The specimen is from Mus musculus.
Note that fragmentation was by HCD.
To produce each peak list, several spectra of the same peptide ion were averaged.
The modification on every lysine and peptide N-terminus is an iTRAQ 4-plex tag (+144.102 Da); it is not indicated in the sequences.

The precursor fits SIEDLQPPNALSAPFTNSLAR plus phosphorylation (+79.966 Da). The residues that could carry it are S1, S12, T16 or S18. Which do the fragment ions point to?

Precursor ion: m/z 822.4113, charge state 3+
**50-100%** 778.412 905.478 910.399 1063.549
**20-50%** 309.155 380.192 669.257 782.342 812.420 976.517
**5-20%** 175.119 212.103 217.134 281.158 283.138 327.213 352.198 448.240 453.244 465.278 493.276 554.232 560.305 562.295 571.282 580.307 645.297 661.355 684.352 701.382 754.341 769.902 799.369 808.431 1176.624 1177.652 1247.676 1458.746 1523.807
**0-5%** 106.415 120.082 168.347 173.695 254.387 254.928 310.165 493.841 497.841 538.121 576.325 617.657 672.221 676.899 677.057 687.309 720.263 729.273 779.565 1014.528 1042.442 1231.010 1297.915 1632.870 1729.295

A modification at S1 accounts for y15++ at 778.412, b6 at 910.399 and y10 at 1063.549, whereas one at S12 does not. For y8 at 905.478, b6 at 910.399 and y10 at 1063.549, S1 gives a match and placement on T16 gives none. Compatible with y8 at 905.478, b6 at 910.399 and y10 at 1063.549: S1. Not compatible: S18. The residue carrying it is S1: S[Phospho]IEDLQPPNALSAPFTNSLAR.

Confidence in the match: 0.99
Interpreted peaks: 905.478 y8 | 910.399 b6 | 1063.549 y10 | 778.412 y15++ | 669.257 b4 | 812.420 b6-H3PO4 | 380.192 internal-PPNA | 309.155 internal-PPN | 782.342 b5 | 976.517 y9 | 1176.624 y11 | 327.213 b2-H3PO4 | 571.282 b4-H3PO4 | 1458.746 y14 | 493.276 internal-PPNAL | 453.244 y8++ | 554.232 b3 | 661.355 y6 | 769.902 y15-NH3++ | 580.307 y11-NH3++ | 808.431 y7 | 175.119 y1 | 1247.676 y12 | 283.138 internal-PNA | 212.103 internal-PN | 560.305 y5 | 754.341 a5 | 120.082 imm. F